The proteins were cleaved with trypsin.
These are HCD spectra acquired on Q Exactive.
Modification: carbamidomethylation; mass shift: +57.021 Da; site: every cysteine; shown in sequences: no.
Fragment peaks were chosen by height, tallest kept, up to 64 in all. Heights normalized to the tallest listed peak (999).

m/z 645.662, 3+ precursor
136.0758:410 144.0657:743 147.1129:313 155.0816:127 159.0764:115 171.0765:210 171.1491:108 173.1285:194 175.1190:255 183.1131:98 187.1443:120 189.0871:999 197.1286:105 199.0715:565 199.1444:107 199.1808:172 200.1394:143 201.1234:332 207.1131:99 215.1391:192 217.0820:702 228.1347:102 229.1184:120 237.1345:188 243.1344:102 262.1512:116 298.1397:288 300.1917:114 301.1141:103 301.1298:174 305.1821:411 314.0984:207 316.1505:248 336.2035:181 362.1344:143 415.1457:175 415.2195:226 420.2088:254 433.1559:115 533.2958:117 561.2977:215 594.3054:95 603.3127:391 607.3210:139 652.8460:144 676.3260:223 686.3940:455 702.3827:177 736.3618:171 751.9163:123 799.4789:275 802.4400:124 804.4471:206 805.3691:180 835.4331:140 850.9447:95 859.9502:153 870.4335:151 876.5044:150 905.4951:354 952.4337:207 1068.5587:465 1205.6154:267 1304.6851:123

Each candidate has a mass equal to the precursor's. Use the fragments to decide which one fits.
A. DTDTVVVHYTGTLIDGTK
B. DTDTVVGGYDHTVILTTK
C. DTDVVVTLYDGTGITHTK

Which one? A, DTDTVVVHYTGTLIDGTK. Looking at matched b and y ions, we get 17 for A, 9 for B and 6 for C.

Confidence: almost certain
Assignments:
| m/z | ion |
|---|---|
| 136.0758 | immonium Y |
| 147.1129 | y1 |
| 159.0764 | internal TG |
| 171.1491 | internal VV-CO |
| 173.1285 | internal TV-CO |
| 183.1131 | internal TV-H2O |
| 187.1443 | internal TL-CO |
| 189.0871 | a2 |
| 197.1286 | internal TL-H2O |
| 199.0715 | b2-H2O |
| 199.1444 | internal VV |
| 201.1234 | internal TV |
| 215.1391 | internal TL |
| 217.0820 | b2 |
| 229.1184 | internal ID |
| 237.1345 | internal VH |
| 298.1397 | internal DTV-H2O |
| 300.1917 | internal TVV |
| 301.1298 | internal HY |
| 305.1821 | y3 |
| 314.0984 | b3-H2O |
| 316.1505 | internal DTV |
| 336.2035 | internal VVH |
| 415.1457 | b4-H2O |
| 415.2195 | internal DTVV |
| 420.2088 | y4 |
| 433.1559 | b4 |
| 533.2958 | y5 |
| 594.3054 | y11-H2O 2+ |
| 603.3127 | y11 2+ |
| 607.3210 | y17 3+ |
| 652.8460 | y12 2+ |
| 702.3827 | y13 2+ |
| 751.9163 | y14 2+ |
| 802.4400 | y15 2+ |
| 804.4471 | y8 |
| 850.9447 | y16-H2O 2+ |
| 859.9502 | y16 2+ |
| 905.4951 | y9 |
| 1068.5587 | y10 |
| 1205.6154 | y11 |
| 1304.6851 | y12 |